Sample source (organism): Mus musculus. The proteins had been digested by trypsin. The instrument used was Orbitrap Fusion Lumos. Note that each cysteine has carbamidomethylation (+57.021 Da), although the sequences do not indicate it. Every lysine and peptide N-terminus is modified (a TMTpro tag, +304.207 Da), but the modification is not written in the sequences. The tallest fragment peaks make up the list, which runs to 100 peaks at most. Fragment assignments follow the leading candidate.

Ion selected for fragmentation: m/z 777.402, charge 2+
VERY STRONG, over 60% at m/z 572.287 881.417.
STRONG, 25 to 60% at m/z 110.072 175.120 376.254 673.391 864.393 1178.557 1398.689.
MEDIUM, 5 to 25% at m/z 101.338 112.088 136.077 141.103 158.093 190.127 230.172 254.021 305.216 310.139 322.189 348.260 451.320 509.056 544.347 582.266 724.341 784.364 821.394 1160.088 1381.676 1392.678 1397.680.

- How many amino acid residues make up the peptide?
  Its length is 11 residues.

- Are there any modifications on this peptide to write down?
  No modifications to list.

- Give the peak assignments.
  175.120 is y1 +R, 322.189 is y2 +F, 572.287 is y4 +YS, 784.364 is y6 +PD, 881.417 is y7 +P, 1178.557 is y10 +PAE, 376.254 is b1 +A, 544.347 is b3 +PA, 673.391 is b4 +E, 158.093 is y1-NH3, 864.393 is y7-NH3, 348.260 is a1, 112.088 is imm. R-NH3, 136.077 is imm. Y, 305.216 is intact tag

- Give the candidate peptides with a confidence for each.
  APAEPPDYSFR
Posterior probability: 99%
Could also be: none in contention